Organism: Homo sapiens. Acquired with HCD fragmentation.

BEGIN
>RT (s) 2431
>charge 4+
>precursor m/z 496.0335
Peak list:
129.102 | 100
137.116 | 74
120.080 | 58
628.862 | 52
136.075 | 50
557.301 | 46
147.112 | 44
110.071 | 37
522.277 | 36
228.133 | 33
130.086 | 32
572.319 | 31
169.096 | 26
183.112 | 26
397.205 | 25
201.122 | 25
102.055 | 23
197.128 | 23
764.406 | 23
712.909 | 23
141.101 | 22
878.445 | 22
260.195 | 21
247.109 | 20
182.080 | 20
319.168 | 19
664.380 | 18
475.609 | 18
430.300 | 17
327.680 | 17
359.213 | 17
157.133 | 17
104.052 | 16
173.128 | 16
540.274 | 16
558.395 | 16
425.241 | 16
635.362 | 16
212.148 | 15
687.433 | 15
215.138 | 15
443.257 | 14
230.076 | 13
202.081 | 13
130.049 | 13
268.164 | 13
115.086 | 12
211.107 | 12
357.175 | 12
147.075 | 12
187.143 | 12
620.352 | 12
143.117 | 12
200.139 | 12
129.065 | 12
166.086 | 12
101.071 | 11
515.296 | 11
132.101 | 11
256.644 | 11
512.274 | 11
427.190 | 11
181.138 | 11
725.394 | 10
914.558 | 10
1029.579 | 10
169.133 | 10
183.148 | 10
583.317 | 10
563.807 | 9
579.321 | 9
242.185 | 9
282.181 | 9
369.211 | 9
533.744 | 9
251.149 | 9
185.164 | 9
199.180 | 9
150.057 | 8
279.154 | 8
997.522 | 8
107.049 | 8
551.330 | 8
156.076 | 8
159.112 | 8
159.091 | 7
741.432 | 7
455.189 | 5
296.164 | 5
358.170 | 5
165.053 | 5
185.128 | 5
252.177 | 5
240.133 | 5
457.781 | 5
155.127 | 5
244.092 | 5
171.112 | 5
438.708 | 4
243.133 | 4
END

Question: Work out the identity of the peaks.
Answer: [(147.112, "y1 +K"), (260.195, "y2 +L"), (187.143, "y3^2 +L"), (430.300, "y4 +G"), (558.395, "y5 +K"), (687.433, "y6 +E"), (914.558, "y8 +NL"), (457.781, "y8^2"), (1029.579, "y9 +D"), (515.296, "y9^2"), (572.319, "y10^2 +N"), (628.862, "y11^2 +L"), (664.380, "y12^2 +A"), (712.909, "y13^2 +P"), (475.609, "y13^3"), (242.185, "b2 +IK"), (443.257, "b4 +NS"), (557.301, "b5 +N"), (279.154, "b5^2"), (327.680, "b6^2 +P"), (725.394, "b7 +A"), (129.102, "y1-18"), (130.086, "y1-17"), (563.807, "y10-17^2"), (620.352, "y11-17^2"), (540.274, "b5-17"), (319.168, "b6-17^2"), (282.181, "int(PAL)"), (357.175, "int(NLE)"), (102.055, "immonium E")]

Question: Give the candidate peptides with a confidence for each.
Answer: IKNSNPALNDNLEKGLLK, 0.90

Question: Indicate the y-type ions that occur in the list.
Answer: y1, y2, y3, y4, y5, y6, y8, y9, y10, y11, y12 and y13.

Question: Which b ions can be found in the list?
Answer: b2, b4, b5, b6 and b7.